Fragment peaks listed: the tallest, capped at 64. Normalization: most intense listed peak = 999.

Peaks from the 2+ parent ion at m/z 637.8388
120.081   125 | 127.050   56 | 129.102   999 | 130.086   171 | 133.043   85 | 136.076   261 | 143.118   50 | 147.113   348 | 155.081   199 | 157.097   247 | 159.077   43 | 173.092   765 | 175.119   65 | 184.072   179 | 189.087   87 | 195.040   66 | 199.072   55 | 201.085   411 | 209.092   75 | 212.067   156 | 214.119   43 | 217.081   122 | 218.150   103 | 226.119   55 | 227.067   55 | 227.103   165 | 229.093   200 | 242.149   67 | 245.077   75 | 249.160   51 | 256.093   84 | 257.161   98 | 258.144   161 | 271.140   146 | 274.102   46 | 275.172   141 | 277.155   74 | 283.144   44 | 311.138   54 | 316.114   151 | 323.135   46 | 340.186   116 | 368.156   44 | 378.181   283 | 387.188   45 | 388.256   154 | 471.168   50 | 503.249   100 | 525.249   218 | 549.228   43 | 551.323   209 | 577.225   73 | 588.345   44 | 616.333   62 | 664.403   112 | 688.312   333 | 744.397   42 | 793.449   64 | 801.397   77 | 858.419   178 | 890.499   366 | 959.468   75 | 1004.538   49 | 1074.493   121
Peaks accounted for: 147.11 y1+ | 275.17 y2+ | 388.26 y3+ | 551.32 y4+ | 664.40 y5+ | 793.45 y6+ | 890.50 y7+ | 1004.54 y8+ | 157.10 b2+ | 271.14 b3+ | 130.09 y1-NH3+ | 257.16 y2-H2O+ | 258.14 y2-NH3+ | 368.16 b4-NH3+ | 129.10 a2+ | 340.19 int PEI | 503.25 int PEIY | 616.33 int PEIYL | 744.40 int PEIYLQ | 136.08 imm Y
Candidate peptides:
1. GVNNPEIYLQK [0.99]
Theoretical neutral mass: 1273.6667 Da
Precursor error: -2.8 ppm
Matched intensity: 42%
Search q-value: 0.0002
Protein: Cadherin related family member 5 (CDHR5, A0A8V0ZKK7)
Organism: Gallus gallus
Observed mass: 1273.663 Da
Probably mixed in: AEDTGIYFC[+57.0215]AK, charge 2, m/z 637.79; its peaks: 201.09 b2+ | 218.15 y2+ | 316.11 b3+ | 378.18 y3+ | 525.25 y4+ | 688.31 y5+ | 801.40 y6+ | 858.42 y7+ | 959.47 y8+ | 1074.49 y9+

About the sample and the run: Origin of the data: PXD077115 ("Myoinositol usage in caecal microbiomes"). The analysed material came from Gallus gallus. The sample: material: enrichment culture cell pellet from caecal digesta; treatment: 13C-labelled myo-inositol, 1 mM; dose: 1 mM; time: 8 hour incubation; medium: anaerobic minimal medium, 39 °C. The protease here was trypsin. How were the spectra acquired? On Q Exactive HF, using HCD.